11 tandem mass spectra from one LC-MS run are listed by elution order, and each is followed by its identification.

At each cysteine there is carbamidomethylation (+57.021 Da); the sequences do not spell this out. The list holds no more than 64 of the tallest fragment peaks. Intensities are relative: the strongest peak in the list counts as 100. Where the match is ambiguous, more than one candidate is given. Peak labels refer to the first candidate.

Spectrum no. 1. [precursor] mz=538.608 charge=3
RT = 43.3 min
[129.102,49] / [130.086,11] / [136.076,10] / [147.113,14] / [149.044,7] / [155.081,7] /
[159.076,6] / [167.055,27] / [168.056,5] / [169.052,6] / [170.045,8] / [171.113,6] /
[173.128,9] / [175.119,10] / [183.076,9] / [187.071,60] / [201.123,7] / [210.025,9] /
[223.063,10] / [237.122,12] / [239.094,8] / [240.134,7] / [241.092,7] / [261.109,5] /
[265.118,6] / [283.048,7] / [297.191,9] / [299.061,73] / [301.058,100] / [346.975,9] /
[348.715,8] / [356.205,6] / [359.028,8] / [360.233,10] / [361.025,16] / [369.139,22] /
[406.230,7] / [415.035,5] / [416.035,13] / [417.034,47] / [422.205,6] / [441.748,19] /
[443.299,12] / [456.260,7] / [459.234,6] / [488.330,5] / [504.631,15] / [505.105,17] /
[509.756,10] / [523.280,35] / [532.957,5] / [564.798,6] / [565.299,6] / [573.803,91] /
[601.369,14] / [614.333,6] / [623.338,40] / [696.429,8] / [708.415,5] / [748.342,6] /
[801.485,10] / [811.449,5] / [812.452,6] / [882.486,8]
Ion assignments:
mz,ion
129.10,y1-18
130.09,y1-17
136.08,Y immonium
147.11,y1
155.08,a2
183.08,b2
348.72,y6^2
360.23,y3
369.14,b4
406.23,y7^2
441.75,y8^2
488.33,y4
523.28,y9^2
564.80,y10-18^2
565.30,y10-18^2+i
573.80,y10^2
614.33,y11-18^2
623.34,y11^2
696.43,y6
811.45,y7
882.49,y8
Hits:
- [Gln->pyro-Glu]-QAGEVTYADAHKGRK [secure, 99%]

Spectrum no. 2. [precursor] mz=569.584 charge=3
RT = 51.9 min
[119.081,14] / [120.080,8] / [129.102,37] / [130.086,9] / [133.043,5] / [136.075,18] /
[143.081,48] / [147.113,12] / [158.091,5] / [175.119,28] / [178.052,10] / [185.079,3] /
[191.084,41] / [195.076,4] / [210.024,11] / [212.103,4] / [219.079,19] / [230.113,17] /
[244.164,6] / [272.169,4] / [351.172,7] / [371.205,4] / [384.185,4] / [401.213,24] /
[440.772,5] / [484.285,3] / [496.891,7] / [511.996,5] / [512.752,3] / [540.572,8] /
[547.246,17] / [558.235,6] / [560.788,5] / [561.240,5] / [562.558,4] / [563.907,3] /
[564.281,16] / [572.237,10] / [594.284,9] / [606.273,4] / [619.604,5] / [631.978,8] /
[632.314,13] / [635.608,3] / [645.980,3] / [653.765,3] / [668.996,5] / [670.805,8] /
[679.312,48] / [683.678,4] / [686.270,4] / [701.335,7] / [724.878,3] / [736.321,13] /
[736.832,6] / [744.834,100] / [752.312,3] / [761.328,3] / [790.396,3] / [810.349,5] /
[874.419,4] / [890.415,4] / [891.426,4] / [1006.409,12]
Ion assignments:
mz,ion
136.08,Y immonium
158.09,y1-17
175.12,y1
191.08,a2
219.08,b2
351.17,y5^2
384.19,y3-17
401.21,y3
496.89,y12^3
540.57,y13^3
547.25,y4-17
563.91,precursor-17^3
564.28,y4
572.24,b10^2
653.77,b11^2
670.81,y11-17^2
679.31,y11^2
701.34,y5
736.32,y12-17^2
744.83,y12^2
810.35,y13^2
1006.41,b9
Hits:
- SMMGEREGQHYPER [secure, 99%]

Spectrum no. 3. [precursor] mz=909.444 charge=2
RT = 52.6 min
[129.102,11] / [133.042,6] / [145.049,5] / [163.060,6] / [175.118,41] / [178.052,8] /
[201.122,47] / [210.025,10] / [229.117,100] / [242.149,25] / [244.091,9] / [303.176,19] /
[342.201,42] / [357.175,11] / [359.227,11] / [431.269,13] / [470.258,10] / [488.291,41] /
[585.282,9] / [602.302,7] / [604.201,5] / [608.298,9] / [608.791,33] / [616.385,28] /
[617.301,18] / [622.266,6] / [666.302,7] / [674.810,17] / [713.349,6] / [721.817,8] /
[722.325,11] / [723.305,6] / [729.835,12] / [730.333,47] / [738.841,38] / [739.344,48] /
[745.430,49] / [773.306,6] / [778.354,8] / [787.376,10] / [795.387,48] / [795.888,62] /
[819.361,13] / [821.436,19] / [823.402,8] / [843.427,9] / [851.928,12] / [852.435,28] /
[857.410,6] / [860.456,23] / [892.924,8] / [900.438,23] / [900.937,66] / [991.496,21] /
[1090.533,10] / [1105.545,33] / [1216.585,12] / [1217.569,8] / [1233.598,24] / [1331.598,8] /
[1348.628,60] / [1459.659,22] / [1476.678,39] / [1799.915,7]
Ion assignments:
mz,ion
175.12,y1
201.12,a2
229.12,b2
242.15,int. IQ
244.09,int. QD
303.18,y2
342.20,b3
357.18,int. IQD
431.27,y3
470.26,b4
488.29,y4
585.28,b5
608.30,y10-18^2
608.79,y10-17^2
616.39,y5
617.30,y10^2
666.30,y11-17^2
674.81,y11^2
713.35,b6
729.84,y12-18^2
730.33,y12-17^2
738.84,y12^2
739.34,y12^2+i
745.43,y6
795.39,y13^2
795.89,y13^2+i
843.43,y7-17
851.93,y14^2
860.46,y7
900.44,precursor-18^2
900.94,precursor-17^2
991.50,y8
1105.55,y9
1233.60,y10
1331.60,y11-17
1348.63,y11
1459.66,y12-17
1476.68,y12
Hits:
- DLIQDQNMDEKGKQR [secure, 99%]

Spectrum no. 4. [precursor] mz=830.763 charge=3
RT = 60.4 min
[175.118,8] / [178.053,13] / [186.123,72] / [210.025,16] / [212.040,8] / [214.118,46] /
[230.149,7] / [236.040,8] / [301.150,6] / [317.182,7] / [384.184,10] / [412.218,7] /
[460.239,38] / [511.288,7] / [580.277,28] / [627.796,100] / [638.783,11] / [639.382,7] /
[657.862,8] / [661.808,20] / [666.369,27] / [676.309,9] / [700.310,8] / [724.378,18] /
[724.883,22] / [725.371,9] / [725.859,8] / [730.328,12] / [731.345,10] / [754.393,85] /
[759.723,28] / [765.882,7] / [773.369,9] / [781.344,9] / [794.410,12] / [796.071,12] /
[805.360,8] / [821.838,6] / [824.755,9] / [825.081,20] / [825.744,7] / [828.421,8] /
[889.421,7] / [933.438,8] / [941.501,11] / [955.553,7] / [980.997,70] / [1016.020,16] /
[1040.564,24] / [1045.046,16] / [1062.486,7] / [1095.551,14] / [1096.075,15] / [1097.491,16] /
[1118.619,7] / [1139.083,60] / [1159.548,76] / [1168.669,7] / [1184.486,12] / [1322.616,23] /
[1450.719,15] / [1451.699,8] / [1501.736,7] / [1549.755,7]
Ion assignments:
mz,ion
186.12,a2
214.12,b2
230.15,int. TK
301.15,b3
317.18,int. STK
384.18,b4-18
412.22,int. PSNI
460.24,y4
511.29,int. PSNIV
580.28,y10^2
639.38,int. PSNIVK
657.86,b12-17^2
661.81,y11^2
666.37,b12^2
676.31,y6
700.31,int. PEKESE
725.86,y12^2
759.72,y20^3
805.36,y7
824.76,precursor-18^3
825.08,precursor-17^3
828.42,b8
933.44,y8
941.50,b9
981.00,y17^2
1016.02,b18^2
1040.56,b10
1045.05,y18^2
1062.49,y9
1095.55,y19^2
1139.08,y20^2
1159.55,y10
1168.67,b11
1322.62,y11
1450.72,y12
1549.76,y13
Hits:
- NVSTKPSNIVKYPEKESEPSEK [secure, 99%]

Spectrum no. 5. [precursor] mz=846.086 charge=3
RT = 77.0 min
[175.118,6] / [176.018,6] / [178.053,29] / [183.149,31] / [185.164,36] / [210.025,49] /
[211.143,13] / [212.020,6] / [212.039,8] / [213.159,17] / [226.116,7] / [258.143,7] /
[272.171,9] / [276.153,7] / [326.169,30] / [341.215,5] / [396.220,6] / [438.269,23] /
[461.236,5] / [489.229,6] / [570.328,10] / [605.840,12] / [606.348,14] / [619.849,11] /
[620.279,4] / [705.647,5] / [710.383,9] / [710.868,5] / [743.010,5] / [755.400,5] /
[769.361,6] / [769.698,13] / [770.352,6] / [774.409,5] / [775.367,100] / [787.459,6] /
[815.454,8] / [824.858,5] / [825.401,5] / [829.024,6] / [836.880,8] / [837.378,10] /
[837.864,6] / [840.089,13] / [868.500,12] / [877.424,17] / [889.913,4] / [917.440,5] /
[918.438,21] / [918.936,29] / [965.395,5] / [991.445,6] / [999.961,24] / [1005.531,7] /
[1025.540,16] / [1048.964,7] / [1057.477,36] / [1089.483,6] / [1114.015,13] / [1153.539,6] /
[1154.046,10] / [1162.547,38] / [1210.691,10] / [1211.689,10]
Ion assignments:
mz,ion
185.16,a2
213.16,b2
258.14,y2-18
276.15,y2
326.17,int. PLD
489.23,int. PLDY
620.28,y5
710.38,y13^2
743.01,y20^3
775.37,y21^3
825.40,y15^2
840.09,precursor-18^3
877.42,y8
889.91,y16^2
918.44,y17^2
918.94,y17^2+i
991.45,y18-17^2
999.96,y18^2
1005.53,y9
1048.96,y19-17^2
1057.48,y19^2
1114.02,y20^2
1153.54,y21-18^2
1154.05,y21-17^2
1162.55,y21^2
Hits:
- LVPLDYGEDDKNATKGTVNTEEK [secure, 99%]

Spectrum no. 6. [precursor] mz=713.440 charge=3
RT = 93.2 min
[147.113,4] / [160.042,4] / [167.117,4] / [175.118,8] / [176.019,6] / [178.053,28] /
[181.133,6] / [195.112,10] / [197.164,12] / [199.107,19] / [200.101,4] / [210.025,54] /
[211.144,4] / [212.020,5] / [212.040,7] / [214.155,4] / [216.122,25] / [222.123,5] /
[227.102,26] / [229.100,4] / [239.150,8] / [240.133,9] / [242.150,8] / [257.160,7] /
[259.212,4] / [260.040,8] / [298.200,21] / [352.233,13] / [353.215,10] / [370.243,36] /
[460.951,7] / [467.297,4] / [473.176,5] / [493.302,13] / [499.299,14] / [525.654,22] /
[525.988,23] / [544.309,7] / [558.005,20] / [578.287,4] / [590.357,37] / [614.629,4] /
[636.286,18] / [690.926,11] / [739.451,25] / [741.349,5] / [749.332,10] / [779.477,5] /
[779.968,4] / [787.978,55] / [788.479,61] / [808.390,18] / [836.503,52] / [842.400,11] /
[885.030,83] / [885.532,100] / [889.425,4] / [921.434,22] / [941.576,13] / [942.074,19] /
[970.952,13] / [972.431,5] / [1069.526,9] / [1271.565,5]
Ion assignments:
mz,ion
175.12,y1
239.15,b2-18
240.13,b2-17
257.16,b2
352.23,b3-18
353.22,b3-17
370.24,b3
467.30,b4
590.36,y16^3
690.93,y12^2
739.45,y13^2
787.98,y14^2
788.48,y14^2+i
836.50,y15^2
885.03,y16^2
885.53,y16^2+i
941.58,y17^2
942.07,y17^2+i
Hits:
- KQLPPPPPPIPPPRPLIQR [probable, 90%]

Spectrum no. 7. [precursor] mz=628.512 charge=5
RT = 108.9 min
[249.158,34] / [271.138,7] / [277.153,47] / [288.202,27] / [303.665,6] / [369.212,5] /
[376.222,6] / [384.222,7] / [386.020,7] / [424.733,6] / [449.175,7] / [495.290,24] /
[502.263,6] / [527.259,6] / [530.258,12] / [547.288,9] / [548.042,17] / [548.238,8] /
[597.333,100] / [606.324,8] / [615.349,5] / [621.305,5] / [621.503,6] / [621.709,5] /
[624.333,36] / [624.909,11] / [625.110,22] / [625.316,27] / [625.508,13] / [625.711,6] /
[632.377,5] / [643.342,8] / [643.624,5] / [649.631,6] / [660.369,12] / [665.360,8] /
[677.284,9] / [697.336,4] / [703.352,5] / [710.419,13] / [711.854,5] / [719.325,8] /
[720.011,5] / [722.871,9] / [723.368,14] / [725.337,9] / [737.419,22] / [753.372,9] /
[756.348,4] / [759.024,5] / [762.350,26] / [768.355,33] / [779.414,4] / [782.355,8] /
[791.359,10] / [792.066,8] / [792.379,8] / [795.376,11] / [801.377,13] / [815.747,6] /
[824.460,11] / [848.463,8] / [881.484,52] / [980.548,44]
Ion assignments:
mz,ion
303.67,y5-18^2
369.21,y6^2
449.18,b4-18
495.29,y4
548.24,b5-18
606.32,y5-18
624.33,y5
624.91,precursor-18^5
625.11,precursor-17^5
625.32,precursor-17^5+i
649.63,b18^3
665.36,y11^2
677.28,b6-18
722.87,y12^2
723.37,y12^2+i
725.34,b20^3
737.42,y6
768.36,b21^3
779.41,y13^2
782.36,b15-18^2
791.36,b15^2
801.38,b22^3
Hits:
- EAEHVEADSGRLASELDHVQEVLEGYKK [probable, 90%]

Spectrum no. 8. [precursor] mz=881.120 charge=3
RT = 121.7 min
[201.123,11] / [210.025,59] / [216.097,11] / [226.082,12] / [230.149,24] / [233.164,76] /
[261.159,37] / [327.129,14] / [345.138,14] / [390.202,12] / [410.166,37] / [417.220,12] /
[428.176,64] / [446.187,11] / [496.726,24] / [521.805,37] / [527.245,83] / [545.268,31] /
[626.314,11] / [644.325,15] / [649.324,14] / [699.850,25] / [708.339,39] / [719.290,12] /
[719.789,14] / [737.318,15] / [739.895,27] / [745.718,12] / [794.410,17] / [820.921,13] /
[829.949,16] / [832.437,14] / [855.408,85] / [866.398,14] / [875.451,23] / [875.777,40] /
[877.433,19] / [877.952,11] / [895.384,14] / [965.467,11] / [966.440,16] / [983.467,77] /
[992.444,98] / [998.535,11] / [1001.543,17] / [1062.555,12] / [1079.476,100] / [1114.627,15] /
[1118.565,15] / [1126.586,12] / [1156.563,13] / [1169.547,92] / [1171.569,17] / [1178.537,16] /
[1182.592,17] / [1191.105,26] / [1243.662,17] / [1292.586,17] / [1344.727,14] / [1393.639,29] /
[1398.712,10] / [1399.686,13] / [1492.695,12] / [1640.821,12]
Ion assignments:
mz,ion
230.15,int. TK
233.16,a2
261.16,b2
390.20,b3
417.22,y3
649.32,y9^2
699.85,y10^2
708.34,y5
794.41,y18^3
820.92,y12^2
829.95,b13^2
855.41,y6
875.45,precursor-17^3
875.78,precursor-17^3+i
966.44,y7-17
983.47,y7
998.54,y15^2
1001.54,b8
1062.56,y16^2
1114.63,b9
1126.59,y17^2
1169.55,y8
1182.59,y18-17^2
1191.11,y18^2
1243.66,b10
1344.73,b11
1398.71,y10
1640.82,y12
Hits:
- FLEQQNKLLETKWQFYQNQR [secure, 99%]

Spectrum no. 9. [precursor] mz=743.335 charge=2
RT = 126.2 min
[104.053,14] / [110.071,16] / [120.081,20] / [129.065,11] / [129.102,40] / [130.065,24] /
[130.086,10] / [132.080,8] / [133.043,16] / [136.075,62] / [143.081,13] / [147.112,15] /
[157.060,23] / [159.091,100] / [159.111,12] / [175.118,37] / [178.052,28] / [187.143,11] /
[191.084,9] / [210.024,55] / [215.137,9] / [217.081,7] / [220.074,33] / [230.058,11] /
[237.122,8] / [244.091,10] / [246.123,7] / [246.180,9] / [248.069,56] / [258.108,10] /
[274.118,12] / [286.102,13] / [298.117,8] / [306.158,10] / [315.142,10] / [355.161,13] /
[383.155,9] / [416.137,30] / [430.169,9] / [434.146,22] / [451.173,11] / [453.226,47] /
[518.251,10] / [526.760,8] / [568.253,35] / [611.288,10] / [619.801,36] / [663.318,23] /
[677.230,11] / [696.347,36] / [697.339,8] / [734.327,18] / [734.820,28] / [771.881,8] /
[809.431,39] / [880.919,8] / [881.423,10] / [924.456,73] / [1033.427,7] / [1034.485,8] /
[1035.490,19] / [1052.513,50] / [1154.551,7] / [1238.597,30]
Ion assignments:
mz,ion
104.05,M immonium
120.08,F immonium
133.04,a1
159.09,W immonium
175.12,y1
220.07,a2
230.06,b2-18
244.09,int. QD
246.12,int. SW-28
248.07,b2
274.12,int. SW
306.16,y2
315.14,int. WQ
416.14,b3-18
430.17,int. WQD
434.15,b3
453.23,y3
518.25,y8-17^2
526.76,y8^2
568.25,y4
611.29,y9-17^2
619.80,y9^2
663.32,y10^2
677.23,b5
696.35,y5
734.33,precursor-18^2
734.82,precursor-17^2
809.43,y6
924.46,y7
1033.43,b8
1035.49,y8-17
1052.51,y8
1238.60,y9
Hits:
- CSWQDLKDFMR [secure, 99%]

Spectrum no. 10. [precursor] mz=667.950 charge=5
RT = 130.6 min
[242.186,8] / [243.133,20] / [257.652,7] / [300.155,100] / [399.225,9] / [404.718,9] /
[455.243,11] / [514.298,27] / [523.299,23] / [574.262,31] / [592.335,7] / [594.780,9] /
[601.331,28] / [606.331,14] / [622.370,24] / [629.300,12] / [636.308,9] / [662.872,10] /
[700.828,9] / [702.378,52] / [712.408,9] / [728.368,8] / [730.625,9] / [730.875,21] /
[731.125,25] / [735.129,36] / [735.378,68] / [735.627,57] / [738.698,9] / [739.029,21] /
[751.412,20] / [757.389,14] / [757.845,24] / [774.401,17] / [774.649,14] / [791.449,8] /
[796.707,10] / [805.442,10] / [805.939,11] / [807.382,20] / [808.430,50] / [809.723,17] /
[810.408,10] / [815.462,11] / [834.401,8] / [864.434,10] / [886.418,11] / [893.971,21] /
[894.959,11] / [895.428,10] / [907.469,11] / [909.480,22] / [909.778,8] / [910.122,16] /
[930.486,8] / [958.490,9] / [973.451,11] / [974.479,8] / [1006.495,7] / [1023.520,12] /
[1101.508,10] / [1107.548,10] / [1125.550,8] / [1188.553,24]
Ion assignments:
mz,ion
243.13,b2
300.16,b3
399.23,b4
404.72,y7^2
455.24,y8^2
523.30,y4
622.37,y5
751.41,y6
757.85,y13^2
805.44,b15^2
805.94,b15^2+i
807.38,y14^2
808.43,y7
909.48,y8
909.78,y24^3
1006.50,y9-17
1023.52,y9
1107.55,y10-17
Hits:
- [Acetyl]-SIGVPIKVLHEAEGHIVTCETNTGEVYRGK [probable, 90%]
Further peaks fit a co-eluting peptide: HSSVYPTQEELEAVQNMVSHTER/4 at m/z 668.57, with b5 574.26, y5 629.30, y6 728.37, y8 973.45, y9 1101.51

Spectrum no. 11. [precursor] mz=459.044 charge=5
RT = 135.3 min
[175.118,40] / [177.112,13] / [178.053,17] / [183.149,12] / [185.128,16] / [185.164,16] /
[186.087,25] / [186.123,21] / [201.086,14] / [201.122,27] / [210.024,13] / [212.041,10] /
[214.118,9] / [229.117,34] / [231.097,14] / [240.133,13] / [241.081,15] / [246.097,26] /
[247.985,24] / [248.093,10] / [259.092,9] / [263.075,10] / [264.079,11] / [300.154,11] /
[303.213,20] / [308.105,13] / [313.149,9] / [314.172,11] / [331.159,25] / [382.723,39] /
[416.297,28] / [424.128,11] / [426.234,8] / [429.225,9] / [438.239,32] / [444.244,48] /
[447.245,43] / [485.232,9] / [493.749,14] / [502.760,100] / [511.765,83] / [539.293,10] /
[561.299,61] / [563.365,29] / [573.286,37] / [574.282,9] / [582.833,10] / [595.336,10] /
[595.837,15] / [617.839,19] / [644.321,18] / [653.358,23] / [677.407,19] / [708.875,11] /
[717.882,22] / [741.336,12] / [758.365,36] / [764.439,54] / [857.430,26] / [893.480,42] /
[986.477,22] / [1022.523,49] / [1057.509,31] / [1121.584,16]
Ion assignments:
mz,ion
175.12,y1
185.13,int. AL
186.09,int. AN
186.12,int. NV-28
201.09,int. EA
201.12,int. DL-28
214.12,int. NV
229.12,int. DL
231.10,int. EE-28
241.08,int. EE-18
259.09,int. EE
300.15,int. VEA
303.21,y2
313.15,b3-18
314.17,int. LEA
331.16,b3
382.72,y6^2
416.30,y3
426.23,b4-18
429.23,b8^2
438.24,y7-18^2
444.24,b4
447.25,y7^2
485.23,b9-17^2
502.76,y8-18^2
511.77,y8^2
561.30,y9^2
563.37,y4
573.29,b5
617.84,y10^2
644.32,b6
653.36,y11^2
677.41,y5
708.88,y12-18^2
717.88,y12^2
741.34,b7-17
758.37,b7
764.44,y6
857.43,b8
893.48,y7
986.48,b9
1022.52,y8
1057.51,b10
1121.58,y9
Hits:
- KSDLEANVEALVEESNFLKR [secure, 99%]

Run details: The study's record names Homo sapiens and Mus musculus. Digestion protease: trypsin. The data come from Q Exactive.